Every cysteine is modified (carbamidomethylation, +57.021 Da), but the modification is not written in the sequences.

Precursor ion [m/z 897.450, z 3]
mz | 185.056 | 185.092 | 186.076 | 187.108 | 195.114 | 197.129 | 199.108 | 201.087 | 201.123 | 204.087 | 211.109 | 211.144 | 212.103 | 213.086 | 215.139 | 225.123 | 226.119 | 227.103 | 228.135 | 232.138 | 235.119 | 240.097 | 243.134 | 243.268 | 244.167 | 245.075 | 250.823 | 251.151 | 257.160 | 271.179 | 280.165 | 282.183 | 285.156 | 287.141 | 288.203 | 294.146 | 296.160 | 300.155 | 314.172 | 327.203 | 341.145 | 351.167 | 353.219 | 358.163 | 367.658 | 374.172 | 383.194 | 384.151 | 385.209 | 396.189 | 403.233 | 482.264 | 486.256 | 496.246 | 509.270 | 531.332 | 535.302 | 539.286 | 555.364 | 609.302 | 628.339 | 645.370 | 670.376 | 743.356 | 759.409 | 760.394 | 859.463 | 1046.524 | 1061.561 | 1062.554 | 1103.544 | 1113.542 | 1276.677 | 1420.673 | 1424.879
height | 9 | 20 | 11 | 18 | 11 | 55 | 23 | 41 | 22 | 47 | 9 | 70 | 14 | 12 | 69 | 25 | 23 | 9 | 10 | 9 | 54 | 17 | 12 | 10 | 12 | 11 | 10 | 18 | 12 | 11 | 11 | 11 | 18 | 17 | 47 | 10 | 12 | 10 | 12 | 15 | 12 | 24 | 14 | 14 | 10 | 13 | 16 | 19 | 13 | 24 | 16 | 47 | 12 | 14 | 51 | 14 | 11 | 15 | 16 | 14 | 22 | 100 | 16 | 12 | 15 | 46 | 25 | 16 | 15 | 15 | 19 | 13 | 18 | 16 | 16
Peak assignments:
403.233	y3 +VER
531.332	y4 +K
645.370	y5 +N
760.394	y6 +D
859.463	y7 +V
1103.544	y9 +ED
243.134	b2 +EI
300.155	b3 +G
257.160	y4-H2O++
628.339	y5-NH3
225.123	b2-H2O
396.189	b4-H2O
509.270	b5-H2O
759.409	b7-H2O
670.376	b13-H2O++
215.139	a2
285.156	IGN internal
What it could be:
1) EIGNLLHPSVPISNDEDVDNKVER at M+1, 0.45
2) EIGNLLHPSVPISN(deam)DEDVDNKVER, 0.40
Either deamidation, or the instrument picked a heavier isotope.
Neutral mass: 2689.328 Da (M+1 peak)

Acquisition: Source species: Homo sapiens. Sample details: material: urinary exosomes. Proteolysis: trypsin. Fragmentation = HCD.